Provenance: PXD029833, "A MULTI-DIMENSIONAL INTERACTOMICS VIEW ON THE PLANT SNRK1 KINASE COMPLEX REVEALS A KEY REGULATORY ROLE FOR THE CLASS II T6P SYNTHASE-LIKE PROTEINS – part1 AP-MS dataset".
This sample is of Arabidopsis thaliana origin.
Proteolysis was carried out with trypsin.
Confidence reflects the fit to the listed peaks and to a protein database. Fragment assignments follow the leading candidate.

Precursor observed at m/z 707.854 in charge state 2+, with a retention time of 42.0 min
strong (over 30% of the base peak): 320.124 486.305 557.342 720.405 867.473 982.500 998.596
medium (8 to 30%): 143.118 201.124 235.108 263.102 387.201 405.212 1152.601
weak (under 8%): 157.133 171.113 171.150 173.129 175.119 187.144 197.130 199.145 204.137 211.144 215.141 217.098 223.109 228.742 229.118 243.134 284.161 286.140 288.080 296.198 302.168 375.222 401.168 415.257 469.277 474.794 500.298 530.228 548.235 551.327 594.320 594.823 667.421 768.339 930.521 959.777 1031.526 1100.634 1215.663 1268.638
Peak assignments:
  175.119 y_1 +R
  486.305 y_4 +PIT
  557.342 y_5 +A
  720.405 y_6 +Y
  867.473 y_7 +F
  982.500 y_8 +D
  1152.601 y_10 +GI
  263.102 b_2 +FD
  320.124 b_3 +G
  548.235 b_5 +ID
  469.277 y_4-NH3
  530.228 b_5-H2O
  235.108 a_2
  143.118 internal GI-CO
  171.113 internal GI
  187.144 internal IT-CO
  197.130 internal IT-H2O
  201.124 internal ID-CO
  211.144 internal PI
  215.141 internal IT
  229.118 internal ID
  286.140 internal DGI
  401.168 internal DGID
Rank 1: FDGIDFYAPITR (99%)
Modifications: none
Chemical formula: C67H95N15O19
Calculated monoisotopic mass: 1413.6929 Da
Bonds covered: 8 of 11
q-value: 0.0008
From protein: Heat shock 70 kDa protein 3 (HSP70-3, O65719)
Cleavage: one end was not made by the enzyme
Order taken from the database: F1-D2, P9-T11